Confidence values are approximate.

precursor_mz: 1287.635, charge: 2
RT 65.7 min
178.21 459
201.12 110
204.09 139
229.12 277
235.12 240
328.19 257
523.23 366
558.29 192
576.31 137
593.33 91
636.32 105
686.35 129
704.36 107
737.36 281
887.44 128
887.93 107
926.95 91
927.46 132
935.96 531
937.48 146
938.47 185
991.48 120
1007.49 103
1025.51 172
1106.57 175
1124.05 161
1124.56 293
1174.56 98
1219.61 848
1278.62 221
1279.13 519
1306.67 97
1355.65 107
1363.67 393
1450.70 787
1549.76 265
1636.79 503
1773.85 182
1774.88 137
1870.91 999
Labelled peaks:
- y4, 523.23
- y5, 636.32
- y6, 737.36
- y8, 937.48
- y11, 1219.61
- y13, 1363.67
- y14, 1450.70
- y15, 1549.76
- y16, 1636.79
- y17, 1773.85
- y17²⁺, 887.44
- y18, 1870.91
- y18²⁺, 935.96
- y21²⁺, 1124.05
- b2, 229.12
- b3, 328.19
- b5, 576.31
- b6, 704.36
- b8, 938.47
- b9, 1025.51
- b13, 1355.65
- y18-H2O²⁺, 926.95
- y19-NH3²⁺, 991.48
- b5-H2O, 558.29
- b6-H2O, 686.35
- b9-H2O, 1007.49
- b10-H2O, 1106.57
- a2, 201.12
- precursor-H2O²⁺, 1278.62
- precursor-NH3²⁺, 1279.13
- internal PH, 235.12
- y18-H2O²⁺ 13C, 927.46
Candidates:
* EVVFTQPHSVSGSPGQTVTISC[Carbamidomethyl]TR (very strong)
Modifications: carbamidomethylation on C22
Calculated monoisotopic mass: 2573.2544 Da
Share of listed intensity explained: 86%
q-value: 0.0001
Precursor neutral mass: 2573.255 Da

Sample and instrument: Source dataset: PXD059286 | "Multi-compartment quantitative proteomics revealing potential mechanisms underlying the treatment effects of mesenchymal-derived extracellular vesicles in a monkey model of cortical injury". This sample is of Macaca mulatta origin. Conditions of this sample: material: depleted plasma; health: cortical injury of primary motor cortex; time: 14 days after injury (before second infusion). The proteins underwent trypsin digestion. Setup: Orbitrap Fusion Lumos, HCD.